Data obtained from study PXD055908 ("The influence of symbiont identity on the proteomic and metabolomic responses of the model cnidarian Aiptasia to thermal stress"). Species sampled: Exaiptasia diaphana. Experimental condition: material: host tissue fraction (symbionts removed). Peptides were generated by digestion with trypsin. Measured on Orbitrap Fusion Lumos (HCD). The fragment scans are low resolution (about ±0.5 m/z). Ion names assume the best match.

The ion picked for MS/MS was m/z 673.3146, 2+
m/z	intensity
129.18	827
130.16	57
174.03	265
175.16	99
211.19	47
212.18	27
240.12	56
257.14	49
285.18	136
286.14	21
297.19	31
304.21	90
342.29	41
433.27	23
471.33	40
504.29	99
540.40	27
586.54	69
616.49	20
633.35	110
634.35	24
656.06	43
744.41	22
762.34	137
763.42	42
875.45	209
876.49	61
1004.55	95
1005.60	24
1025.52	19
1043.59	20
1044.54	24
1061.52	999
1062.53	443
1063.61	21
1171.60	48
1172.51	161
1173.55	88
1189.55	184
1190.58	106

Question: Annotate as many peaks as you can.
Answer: [(129.18, "a1"), (175.16, "y1"), (257.14, "a2"), (285.18, "b2"), (304.21, "y2"), (342.29, "b3"), (433.27, "y3"), (471.33, "b4"), (504.29, "y4"), (633.35, "y5"), (634.35, "y5+i"), (744.41, "y6-H2O"), (762.34, "y6"), (763.42, "y6+i"), (875.45, "y7"), (876.49, "y7+i"), (1004.55, "y8"), (1005.60, "y8+i"), (1025.52, "b9-NH3"), (1043.59, "y9-H2O"), (1044.54, "y9-NH3"), (1061.52, "y9"), (1062.53, "y9+i"), (1172.51, "y10-NH3"), (1173.55, "y10-NH3+i"), (1189.55, "y10"), (1190.58, "y10+i")]

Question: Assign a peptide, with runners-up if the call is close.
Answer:
- [Carbamidomethyl]-VQGELEEAEER	probable, 85%
- none of these	outside chance, 15%

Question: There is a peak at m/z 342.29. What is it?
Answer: At m/z 342.29 the ion is b3, which denotes the first 3 residues (VQG), charge 1+.